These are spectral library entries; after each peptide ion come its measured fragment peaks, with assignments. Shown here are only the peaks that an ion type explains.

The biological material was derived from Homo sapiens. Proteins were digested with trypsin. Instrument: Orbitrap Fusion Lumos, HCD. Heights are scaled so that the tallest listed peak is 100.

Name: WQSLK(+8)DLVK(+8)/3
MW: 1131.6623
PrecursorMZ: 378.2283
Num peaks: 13
137.116 100 y1-H2O
155.127 65 y1
159.091 86 W immonium
254.195 24 y2
298.118 9 b2-NH3
365.228 10 internal LK(+8)D
367.279 13 y3
464.295 12 y4-H2O
464.796 19 y8-H2O++
465.288 32 internal QSLK(+8)
482.307 31 y4
618.416 20 y5
749.367 7 b6-NH3
P(correct): 0.99